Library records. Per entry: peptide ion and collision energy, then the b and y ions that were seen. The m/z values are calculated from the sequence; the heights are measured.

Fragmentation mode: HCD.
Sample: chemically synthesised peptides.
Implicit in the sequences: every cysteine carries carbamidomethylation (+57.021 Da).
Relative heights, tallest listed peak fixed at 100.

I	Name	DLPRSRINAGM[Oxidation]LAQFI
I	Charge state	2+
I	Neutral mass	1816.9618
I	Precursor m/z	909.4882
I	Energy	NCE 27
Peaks
132.102   0.5% y1
229.118   0.9% b2
279.170   1.5% y2
407.229   1.1% y3
482.272   1.1% b4
770.407   3.0% b14^2
795.433   8.2% y14^2
843.941   4.7% b15^2
851.975   100.0% y15^2
866.444   2.9% y8

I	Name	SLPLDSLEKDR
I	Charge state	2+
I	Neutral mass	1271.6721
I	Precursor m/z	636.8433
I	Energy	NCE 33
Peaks
175.119   17.3% y1
201.123   15.1% b2
298.176   3.8% b3
374.203   1.2% y6^2
418.241   2.8% y3
431.717   2.9% y7^2
488.259   4.4% y8^2
536.785   100.0% y9^2
547.283   4.2% y4
593.327   3.1% y10^2
613.319   1.7% b6
747.400   8.2% y6
862.427   17.3% y7
975.511   8.2% y8
1072.563   16.8% y9

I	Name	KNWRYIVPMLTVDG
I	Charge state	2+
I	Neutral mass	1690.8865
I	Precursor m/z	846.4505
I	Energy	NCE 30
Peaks
191.066   10.4% y2
243.145   1.1% b2
290.135   8.7% y3
391.182   6.0% y4
480.774   10.5% b7^2
504.266   3.7% y5
529.301   15.7% b8^2
585.326   3.6% b4
594.821   32.8% b9^2
635.307   1.1% y6
651.363   33.6% b10^2
701.887   50.1% b11^2
732.360   27.7% y7
748.389   2.5% b5
751.421   10.2% b12^2
808.935   11.9% b13^2
831.428   4.0% y8
861.473   18.2% b6
944.512   2.4% y9
960.541   100.0% b7
1057.594   2.2% b8
1188.635   19.2% b9
1301.719   13.0% b10
1402.766   3.7% b11

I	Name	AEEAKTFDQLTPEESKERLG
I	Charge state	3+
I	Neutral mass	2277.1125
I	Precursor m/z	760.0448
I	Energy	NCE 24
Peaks
201.087   17.1% b2
330.130   11.8% b3
401.167   9.6% b4
510.735   11.0% b9^2
522.770   100.0% y9^2
529.262   5.1% b5
567.277   10.4% b10^2
573.293   32.4% y10^2
617.801   21.2% b11^2
629.836   6.1% y11^2
630.309   4.4% b6
693.865   21.2% y12^2
751.378   25.9% y13^2
818.437   7.5% y7
875.436   24.9% y15^2
892.405   12.1% b8
939.484   6.9% y16^2
975.002   11.2% y17^2
1020.463   28.4% b9
1039.524   8.6% y18^2
1044.532   91.8% y9
1133.547   7.6% b10
1145.580   19.2% y10
1234.595   17.5% b11